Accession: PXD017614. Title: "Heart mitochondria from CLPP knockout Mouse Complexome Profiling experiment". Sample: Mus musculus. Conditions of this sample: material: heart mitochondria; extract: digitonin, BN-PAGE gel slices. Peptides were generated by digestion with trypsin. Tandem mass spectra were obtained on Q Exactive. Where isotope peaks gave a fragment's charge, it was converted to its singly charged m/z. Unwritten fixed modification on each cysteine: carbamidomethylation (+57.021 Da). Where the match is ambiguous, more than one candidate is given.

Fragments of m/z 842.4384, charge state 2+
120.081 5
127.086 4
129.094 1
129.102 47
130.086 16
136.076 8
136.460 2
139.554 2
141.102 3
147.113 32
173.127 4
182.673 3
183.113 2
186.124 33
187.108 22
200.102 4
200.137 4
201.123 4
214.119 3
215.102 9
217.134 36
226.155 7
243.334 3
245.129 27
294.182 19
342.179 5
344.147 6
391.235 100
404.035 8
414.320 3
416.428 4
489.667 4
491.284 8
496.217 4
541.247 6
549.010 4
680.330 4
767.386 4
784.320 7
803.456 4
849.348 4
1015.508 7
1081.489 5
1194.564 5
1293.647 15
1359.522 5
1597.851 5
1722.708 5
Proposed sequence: KAQDEGHLSDIVPFK [probable, 90%]
Monoisotopic mass: 1682.8628 Da; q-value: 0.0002; Organism: Mus musculus; Order not fixed by the main ion series: K1-A2, Q3-D10
Explained peaks: 120.08 immonium F; 129.10 y(1)-H2O; 130.09 y(1)-NH3; 147.11 y(1); 183.11 b(2)-NH3; 200.14 b(2); 294.18 y(2); 391.24 y(3); 541.25 b(10)^2+; 1081.49 b(10); 1194.56 b(11); 1293.65 b(12)